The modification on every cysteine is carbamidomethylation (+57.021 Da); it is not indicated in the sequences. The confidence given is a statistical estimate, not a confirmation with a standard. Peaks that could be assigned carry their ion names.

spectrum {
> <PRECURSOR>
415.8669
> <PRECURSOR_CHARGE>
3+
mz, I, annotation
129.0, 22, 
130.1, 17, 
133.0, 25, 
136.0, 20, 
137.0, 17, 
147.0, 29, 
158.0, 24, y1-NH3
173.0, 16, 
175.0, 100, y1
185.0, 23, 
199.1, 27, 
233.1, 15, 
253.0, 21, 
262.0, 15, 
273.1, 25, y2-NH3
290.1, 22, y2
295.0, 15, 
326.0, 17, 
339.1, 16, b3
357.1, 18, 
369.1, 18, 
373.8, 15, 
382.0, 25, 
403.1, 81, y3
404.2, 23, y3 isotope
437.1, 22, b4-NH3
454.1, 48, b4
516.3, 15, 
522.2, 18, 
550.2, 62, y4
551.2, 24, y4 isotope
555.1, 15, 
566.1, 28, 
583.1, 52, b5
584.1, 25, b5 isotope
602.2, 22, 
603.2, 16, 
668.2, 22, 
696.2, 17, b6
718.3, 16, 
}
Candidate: SNHDEIFLDR
Est. probability: 99%
Modifications: none
Calculated mass: 1244.5786 Da
Bonds covered: 7 of 9
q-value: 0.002
Species: Trichodesmium erythraeum
Order not fixed by the main ion series: S1-H3

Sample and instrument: Organism(s): Trichodesmium erythraeum IMS101. Conditions of this sample: strain: IMS101. Protease for the digest: trypsin. Instrument used: Orbitrap Fusion. Fragment tolerance: 0.5 m/z.